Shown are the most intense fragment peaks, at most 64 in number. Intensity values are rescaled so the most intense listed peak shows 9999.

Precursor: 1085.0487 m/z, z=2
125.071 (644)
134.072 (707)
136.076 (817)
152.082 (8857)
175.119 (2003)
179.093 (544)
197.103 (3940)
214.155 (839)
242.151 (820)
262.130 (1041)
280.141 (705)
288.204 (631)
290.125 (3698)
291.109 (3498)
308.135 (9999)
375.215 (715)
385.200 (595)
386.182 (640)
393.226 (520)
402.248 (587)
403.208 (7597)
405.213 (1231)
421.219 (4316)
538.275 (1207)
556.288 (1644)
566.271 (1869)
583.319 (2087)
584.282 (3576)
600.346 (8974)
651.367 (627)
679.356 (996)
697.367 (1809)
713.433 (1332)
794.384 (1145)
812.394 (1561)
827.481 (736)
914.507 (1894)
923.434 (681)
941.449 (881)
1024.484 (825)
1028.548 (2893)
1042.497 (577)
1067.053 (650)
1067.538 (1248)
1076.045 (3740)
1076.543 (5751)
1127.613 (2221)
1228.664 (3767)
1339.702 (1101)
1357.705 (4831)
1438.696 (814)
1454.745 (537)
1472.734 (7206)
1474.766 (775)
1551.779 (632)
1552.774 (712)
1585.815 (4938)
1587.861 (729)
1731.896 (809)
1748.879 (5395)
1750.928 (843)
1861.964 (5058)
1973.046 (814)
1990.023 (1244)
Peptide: (ac)-HQLYIDETVNSNIPTNLR [confident, 99%]
Modifications: acetylation on the N-terminus | Error: -1.5 ppm | Matched intensity: 85% | Bond coverage: 16 of 17 | Organism: Homo sapiens | Observed mass: 2168.083 Da | Residues whose order the peaks leave open: P14-T15
Assignments:
  136.08 immonium Y
  152.08 a1
  175.12 y1
  214.16 int(QL-CO)
  242.15 int(QL)
  280.14 a2
  288.20 y2
  290.13 b2-H2O
  291.11 b2-NH3
  308.14 b2
  393.23 a3
  402.25 y3
  403.21 b3-H2O
  405.21 int(QLY)
  421.22 b3
  556.29 a4
  566.27 b4-H2O
  583.32 y5-NH3
  584.28 b4
  600.35 y5
  679.36 y12²⁺
  697.37 b5
  713.43 y6
  794.38 b6-H2O
  812.39 b6
  827.48 y7
  914.51 y8
  923.43 b7-H2O
  1028.55 y9
  1076.05 precursor-H2O²⁺
  1076.54 precursor-NH3²⁺
  1127.61 y10
  1228.66 y11
  1339.70 y12-H2O
  1357.71 y12
  1472.73 y13
  1585.82 y14
  1748.88 y15
  1861.96 y16
  1990.02 y17

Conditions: Organism: Homo sapiens. Conditions of this sample: clinical group: histologically normal; time: adult; material: urinary bladder; extract: SDS-PAGE gel protein fractionation; method: gel fractionation, LTQ Orbitrap Elite; fraction: 13. The protease used was trypsin. Fragmentation used: HCD.